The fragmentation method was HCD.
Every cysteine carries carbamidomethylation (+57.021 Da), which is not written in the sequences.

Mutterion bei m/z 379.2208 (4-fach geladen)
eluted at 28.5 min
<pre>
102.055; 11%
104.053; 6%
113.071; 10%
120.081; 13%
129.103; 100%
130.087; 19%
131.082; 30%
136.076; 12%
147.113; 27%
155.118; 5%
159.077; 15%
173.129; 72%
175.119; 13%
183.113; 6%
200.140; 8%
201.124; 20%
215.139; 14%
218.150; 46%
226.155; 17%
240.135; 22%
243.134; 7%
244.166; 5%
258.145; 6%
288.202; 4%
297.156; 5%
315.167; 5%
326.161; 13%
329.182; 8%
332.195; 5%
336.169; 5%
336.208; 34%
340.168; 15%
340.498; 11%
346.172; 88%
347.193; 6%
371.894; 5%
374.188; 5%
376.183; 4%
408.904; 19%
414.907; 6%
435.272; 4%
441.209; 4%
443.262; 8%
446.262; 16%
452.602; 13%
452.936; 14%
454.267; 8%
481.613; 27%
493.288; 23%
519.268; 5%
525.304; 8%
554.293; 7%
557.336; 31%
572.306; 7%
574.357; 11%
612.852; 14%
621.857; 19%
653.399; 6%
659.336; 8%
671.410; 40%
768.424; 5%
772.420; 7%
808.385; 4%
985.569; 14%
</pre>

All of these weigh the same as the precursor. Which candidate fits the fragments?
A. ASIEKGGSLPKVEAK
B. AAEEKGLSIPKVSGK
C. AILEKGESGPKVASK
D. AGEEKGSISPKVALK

ASIEKGGSLPKVEAK (A).

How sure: secure
Explained peaks: Imm-E = 102.055; y1-18 = 129.103; y1-17 = 130.087; a2 = 131.082; y1 = 147.113; b2 = 159.077; y2-18 = 200.140; y2-17 = 201.124; int. IE-28 = 215.139; y2 = 218.150; int. PK = 226.155; int. EK-18 = 240.135; int. IE = 243.134; a3 = 244.166; int. EK = 258.145; int. EKG-18 = 297.156; int. EKG = 315.167; y3-18 = 329.182; y6^2 = 336.208; y3 = 347.193; y11^3 = 371.894; y12^3 = 414.907; y4 = 446.262; y13^3 = 452.602; y13^3 iso1 = 452.936; int. PKVE = 454.267; y14^3 = 481.613; y10^2 = 493.288; int. PKVEA = 525.304; y11^2 = 557.336; y5 = 574.357; y12-18^2 = 612.852; y12^2 = 621.857; y6-18 = 653.399; y6 = 671.410; y10 = 985.569